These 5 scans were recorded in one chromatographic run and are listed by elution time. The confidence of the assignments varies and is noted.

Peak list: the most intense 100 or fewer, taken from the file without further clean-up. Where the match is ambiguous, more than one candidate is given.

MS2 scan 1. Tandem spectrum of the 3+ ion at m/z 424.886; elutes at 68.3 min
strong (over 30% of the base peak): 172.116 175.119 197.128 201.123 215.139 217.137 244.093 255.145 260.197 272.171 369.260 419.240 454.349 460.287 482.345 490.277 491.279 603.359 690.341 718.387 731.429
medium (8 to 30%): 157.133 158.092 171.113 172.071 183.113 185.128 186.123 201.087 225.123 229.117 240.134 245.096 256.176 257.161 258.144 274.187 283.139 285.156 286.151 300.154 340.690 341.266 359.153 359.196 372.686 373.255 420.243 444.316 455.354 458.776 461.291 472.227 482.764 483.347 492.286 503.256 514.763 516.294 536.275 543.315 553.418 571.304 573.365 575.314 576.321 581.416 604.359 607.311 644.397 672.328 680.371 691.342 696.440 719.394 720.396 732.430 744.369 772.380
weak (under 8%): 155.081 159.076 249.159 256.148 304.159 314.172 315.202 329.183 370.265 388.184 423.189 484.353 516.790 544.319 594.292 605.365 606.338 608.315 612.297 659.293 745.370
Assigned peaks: 217.137 -> a2 | 258.144 -> y2-H2O | 304.159 -> y5^2 | 340.690 -> y6-CH4SO^2 | 372.686 -> y6^2 | 423.189 -> y3 | 482.764 -> y9-CH4SO^2 | 514.763 -> y9^2 | 536.275 -> y4 | 543.315 -> y5-CH4SO | 544.319 -> y5-CH4SO 13C | 571.304 -> y10^2 | 607.311 -> y5 | 608.315 -> y5 13C | 680.371 -> y6-CH4SO | 744.369 -> y6 | 745.370 -> y6 13C
Leading candidate: MLGNLHALM(ox)EK
Match confidence: strong, 90%
Also possible: n/a
Modified residues: oxidation on M9
Theoretical neutral mass: 1271.6366 Da
Protein match: Taurine--pyruvate aminotransferase (tpa, Q5LVM7)
Observed mass: 1271.636 Da
Residues the ladder does not order: G3-L5, M9-K11
Another precursor seems to contribute: RVILVDDSVVR, 3+, precursor 424.25. Ions: 175.119 -> y1 | 256.176 -> b2 | 274.187 -> y2 | 369.260 -> b3 | 373.255 -> y3 | 460.287 -> y4 | 482.345 -> b4 | 575.314 -> y5 | 581.416 -> b5 | 690.341 -> y6 | 696.440 -> b6

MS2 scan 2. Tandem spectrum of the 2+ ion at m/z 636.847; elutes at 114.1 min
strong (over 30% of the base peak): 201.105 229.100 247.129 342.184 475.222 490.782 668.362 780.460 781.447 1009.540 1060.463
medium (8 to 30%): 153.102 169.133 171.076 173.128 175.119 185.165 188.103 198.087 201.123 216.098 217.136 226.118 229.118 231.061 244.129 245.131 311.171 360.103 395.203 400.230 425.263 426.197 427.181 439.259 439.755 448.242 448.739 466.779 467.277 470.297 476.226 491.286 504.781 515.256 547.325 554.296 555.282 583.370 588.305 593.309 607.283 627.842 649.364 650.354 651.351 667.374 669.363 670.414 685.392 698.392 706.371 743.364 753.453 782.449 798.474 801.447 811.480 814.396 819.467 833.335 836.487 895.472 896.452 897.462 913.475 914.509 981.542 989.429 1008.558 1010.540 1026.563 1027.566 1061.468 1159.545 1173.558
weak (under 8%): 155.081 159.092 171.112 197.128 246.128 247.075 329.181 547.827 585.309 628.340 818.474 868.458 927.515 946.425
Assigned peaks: 188.103 -> a2 | 198.087 -> b2-H2O | 216.098 -> b2 | 229.118 -> y2-H2O | 247.129 -> y2 | 311.171 -> b3-H2O | 329.181 -> b3 | 342.184 -> int. LPM | 426.197 -> b4-H2O | 427.181 -> b4-NH3 | 439.259 -> b8-H2O^2 | 439.755 -> b8-NH3^2 | 470.297 -> int. LDKL | 475.222 -> y4 | 476.226 -> y4 13C | 504.781 -> b9-H2O^2 | 554.296 -> b5-H2O | 555.282 -> b5-NH3 | 588.305 -> y5 | 627.842 -> prec-H2O^2 | 628.340 -> prec-H2O^2 13C | 667.374 -> b6-H2O | 668.362 -> b6-NH3 | 669.363 -> b6-NH3 13C | 685.392 -> b6 | 780.460 -> b7-H2O | 781.447 -> b7-NH3 | 782.449 -> b7-NH3 13C | 798.474 -> b7 | 811.480 -> y7-H2O | 1008.558 -> b9-H2O | 1009.540 -> b9-NH3 | 1010.540 -> b9-NH3 13C | 1026.563 -> b9 | 1027.566 -> b9 13C
Leading candidate: QSLDKLLPMID
Match confidence: very strong, 99%
Also possible: n/a
Modified residues: none
Theoretical neutral mass: 1271.6795 Da
Protein match: NAD(P) transhydrogenase subunit beta (pntB, Q5LPM9)
Observed mass: 1271.679 Da
Residues the ladder does not order: Q1-S2, D4-L6, P8-M9, I10-D11

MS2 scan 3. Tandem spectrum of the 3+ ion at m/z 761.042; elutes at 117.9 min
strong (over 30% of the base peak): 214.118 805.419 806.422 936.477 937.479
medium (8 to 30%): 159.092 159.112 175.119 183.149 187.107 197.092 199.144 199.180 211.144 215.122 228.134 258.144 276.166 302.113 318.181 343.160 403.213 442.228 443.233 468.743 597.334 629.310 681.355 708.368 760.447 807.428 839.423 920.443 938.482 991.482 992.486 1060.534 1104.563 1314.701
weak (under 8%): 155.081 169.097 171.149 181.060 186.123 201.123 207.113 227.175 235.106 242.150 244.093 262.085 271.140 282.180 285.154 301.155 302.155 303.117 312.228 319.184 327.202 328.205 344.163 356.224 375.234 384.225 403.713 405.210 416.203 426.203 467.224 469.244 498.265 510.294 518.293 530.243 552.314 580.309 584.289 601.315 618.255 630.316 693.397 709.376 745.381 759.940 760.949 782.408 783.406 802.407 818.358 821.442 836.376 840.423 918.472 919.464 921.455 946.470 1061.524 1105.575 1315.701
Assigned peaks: 159.112 -> a2 | 169.097 -> b2-H2O | 175.119 -> y1 | 187.107 -> b2 | 258.144 -> b3 | 375.234 -> y3 | 403.213 -> y7^2 | 403.713 -> y7^2 13C | 405.210 -> int. VAYA | 510.294 -> int. PLIAD | 708.368 -> y6 | 709.376 -> y6 13C | 805.419 -> y7 | 806.422 -> y7 13C | 807.428 -> y7 13C2 | 818.358 -> b9-H2O | 836.376 -> b9 | 920.443 -> y8 | 921.455 -> y8 13C | 991.482 -> y9 | 992.486 -> y9 13C | 1104.563 -> y10 | 1105.575 -> y10 13C | 1314.701 -> y12 | 1315.701 -> y12 13C
Leading candidate: SVAYASEAGMPLIADPGFELSR
Match confidence: very strong, 99%
Also possible: n/a
Modified residues: none
Theoretical neutral mass: 2280.1096 Da
Protein match: Ribosomal RNA small subunit methyltransferase I (rsmI, Q5LWE3)
Observed mass: 2280.104 Da
Residues the ladder does not order: S1-V2, Y4-G9, P11-L12, G17-E19, L20-S21

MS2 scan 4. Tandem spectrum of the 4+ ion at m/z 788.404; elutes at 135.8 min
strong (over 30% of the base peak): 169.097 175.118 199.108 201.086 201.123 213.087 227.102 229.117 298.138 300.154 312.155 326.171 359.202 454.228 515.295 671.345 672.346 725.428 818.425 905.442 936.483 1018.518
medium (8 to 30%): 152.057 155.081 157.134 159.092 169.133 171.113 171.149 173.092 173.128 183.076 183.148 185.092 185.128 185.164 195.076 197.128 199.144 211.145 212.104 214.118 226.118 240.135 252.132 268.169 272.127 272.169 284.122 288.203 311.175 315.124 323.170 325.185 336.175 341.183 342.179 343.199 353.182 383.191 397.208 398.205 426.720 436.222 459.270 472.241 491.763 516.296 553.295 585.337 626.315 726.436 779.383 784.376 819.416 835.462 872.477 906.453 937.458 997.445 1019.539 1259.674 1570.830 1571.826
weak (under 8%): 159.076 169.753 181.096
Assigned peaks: 175.118 -> y1 | 201.123 -> a2 | 214.118 -> int. AAA | 229.117 -> b2 | 240.135 -> int. PAA | 284.122 -> int. PDA | 300.154 -> b3 | 312.155 -> int. PDV | 326.171 -> int. PDI | 336.175 -> y7^2 | 341.183 -> int. AATP | 343.199 -> int. ASAL | 353.182 -> b4-H2O | 383.191 -> int. PDVA | 398.205 -> int. PAASA | 454.228 -> b5-H2O | 459.270 -> y5 | 472.241 -> b5 | 553.295 -> int. PDVAAV | 671.345 -> y7 | 672.346 -> y7 13C | 818.425 -> y8 | 905.442 -> y9 | 906.453 -> y9 13C | 1018.518 -> y10 | 1259.674 -> y13 | 1570.830 -> y16 | 1571.826 -> y16 13C
Leading candidate: VEAATPAASALDGTPDIPDVAAVLSFPDAAAAR
Match confidence: strong, 90%
Also possible: n/a
Modified residues: none
Theoretical neutral mass: 3149.5881 Da
Protein match: DUF1330 domain-containing protein (SPO3302, Q5LNB0)
Observed mass: 3149.587 Da
Residues the ladder does not order: V1-E2, A4-T5, P6-I17, P18-V20, A21-V23, P27-D28

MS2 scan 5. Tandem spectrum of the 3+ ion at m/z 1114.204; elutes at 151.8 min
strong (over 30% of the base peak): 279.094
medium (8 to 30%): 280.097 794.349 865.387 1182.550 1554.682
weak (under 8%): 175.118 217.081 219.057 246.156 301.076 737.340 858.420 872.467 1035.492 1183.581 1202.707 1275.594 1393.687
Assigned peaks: 175.118 -> y1 | 737.340 -> y7 | 794.349 -> y8 | 858.420 -> b9 | 865.387 -> y9 | 1035.492 -> y11 | 1182.550 -> y12 | 1183.581 -> y24-H2O^2 | 1554.682 -> y16
Leading candidate: LC(cam)GSGAQAIVSAVQSLMLGDAEFAVAGGAESMSR
Match confidence: weak, 60%
Also possible: anything else (weak, 40%)
Observed mass: 3339.590 Da

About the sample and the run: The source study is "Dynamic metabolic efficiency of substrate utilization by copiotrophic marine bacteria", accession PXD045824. The study covers Alteromonas macleodii and Ruegeria pomeroyi DSS-3. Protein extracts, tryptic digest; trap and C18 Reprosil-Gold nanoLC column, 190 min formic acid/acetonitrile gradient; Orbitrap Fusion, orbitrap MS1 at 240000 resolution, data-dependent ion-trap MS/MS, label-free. Experimental condition: strain: DSS-3; material: cells; medium: acetate. Peptides were generated by digestion with trypsin. Mass spectrometer: Orbitrap Fusion.